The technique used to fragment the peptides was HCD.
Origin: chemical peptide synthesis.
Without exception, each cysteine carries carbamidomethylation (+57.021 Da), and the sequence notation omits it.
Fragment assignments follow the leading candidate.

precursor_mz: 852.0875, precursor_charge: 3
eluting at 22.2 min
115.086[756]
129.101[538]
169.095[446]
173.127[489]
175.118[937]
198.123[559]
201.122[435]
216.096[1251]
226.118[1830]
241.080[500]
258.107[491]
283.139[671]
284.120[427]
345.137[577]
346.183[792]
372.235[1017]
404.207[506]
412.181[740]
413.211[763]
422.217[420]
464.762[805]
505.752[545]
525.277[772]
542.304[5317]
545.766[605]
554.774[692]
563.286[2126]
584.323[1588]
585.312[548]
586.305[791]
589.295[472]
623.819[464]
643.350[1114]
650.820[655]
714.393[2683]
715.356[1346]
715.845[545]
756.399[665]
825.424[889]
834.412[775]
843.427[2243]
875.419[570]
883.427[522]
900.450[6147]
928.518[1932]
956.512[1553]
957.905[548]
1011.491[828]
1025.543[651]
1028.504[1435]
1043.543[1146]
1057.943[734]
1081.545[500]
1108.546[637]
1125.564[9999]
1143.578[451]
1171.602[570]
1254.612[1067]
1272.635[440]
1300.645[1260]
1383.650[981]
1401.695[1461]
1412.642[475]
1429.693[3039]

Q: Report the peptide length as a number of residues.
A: It contains 24 residues.

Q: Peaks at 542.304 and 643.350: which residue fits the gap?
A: A gap of 101.046 fits threonine (T), residue mass 101.048.

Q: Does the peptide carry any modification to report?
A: The answer is no.

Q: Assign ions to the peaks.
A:
internal-SI-CO 173.127
y1 175.118
internal-PQ-CO 198.123
internal-SI 201.122
internal-SQ 216.096
internal-PQ 226.118
internal-QE 258.107
internal-PQG 283.139
y3 346.183
b3 372.235
internal-EPQG 412.181
b8-H2O(2+) 413.211
b8(2+) 422.217
y10-H2O(2+) 505.752
y5-NH3 525.277
y5 542.304
y11-NH3(2+) 554.774
y11(2+) 563.286
b5 584.323
b11(2+) 586.305
y6 643.350
b12(2+) 650.820
y7 714.393
b13(2+) 715.356
b7 756.399
b8-H2O 825.424
b8 843.427
y9-NH3 883.427
y9 900.450
a9 928.518
b9 956.512
y10-NH3 1011.491
b10-H2O 1025.543
y10 1028.504
b10 1043.543
y11-NH3 1108.546
y11 1125.564
b11 1171.602
y12 1254.612
b12 1300.645
y13 1383.650
a13 1401.695
b13 1429.693

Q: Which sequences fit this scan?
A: RSKPDATSISQEEPQGEATPVGNR 99%

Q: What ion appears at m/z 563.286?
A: Peak at m/z 563.286, assigned y11(2+): the last 11 residues (PQGEATPVGNR), charge 2+.

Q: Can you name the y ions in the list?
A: y1, y3, y5, y6, y7, y9, y10, y11, y12 and y13.